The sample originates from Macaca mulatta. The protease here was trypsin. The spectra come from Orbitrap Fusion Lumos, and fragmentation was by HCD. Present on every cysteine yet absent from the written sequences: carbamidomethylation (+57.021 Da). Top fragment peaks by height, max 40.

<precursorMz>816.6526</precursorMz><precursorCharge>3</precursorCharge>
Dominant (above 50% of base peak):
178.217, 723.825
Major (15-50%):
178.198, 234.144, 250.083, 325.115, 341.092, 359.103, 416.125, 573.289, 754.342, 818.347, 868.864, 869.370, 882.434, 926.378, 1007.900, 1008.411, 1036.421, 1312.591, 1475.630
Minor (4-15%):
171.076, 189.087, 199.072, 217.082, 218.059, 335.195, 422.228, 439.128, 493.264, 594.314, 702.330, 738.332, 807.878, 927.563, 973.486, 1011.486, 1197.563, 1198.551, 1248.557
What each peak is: y2+ +SK (234.14), y3+ +T (335.20), y4+ +S (422.23), y5+ +A (493.26), y6+ +T (594.31), y7+ +C (754.34), y8+ +K (882.43), y9+ +E (1011.49), y10+ +W (1197.56), y11+ +D (1312.59), y12+ +Y (1475.63), y12++ (738.33), y13++ +C (818.35), y14++ +T (868.86), y15++ +D (926.38), y16++ +Y (1007.90), y17++ +G (1036.42), b2+ +ES (217.08), b2-H2O+ (199.07), b3-H2O+ (359.10), b4-H2O+ (416.13), a2+ (189.09), int CG (218.06), int CYD (439.13), y14++ isotope (869.37)
Matches: {"ESCGYDTCYDWEKCTASTSK": "confident"}
PTMs: only the fixed ones
Elemental formula: C100H146N26O40S3
Calculated monoisotopic mass: 2446.9352 Da
Share of listed intensity explained: 54%
Cleavages seen: 17 of 19
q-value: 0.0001
Precursor neutral mass: 2446.936 Da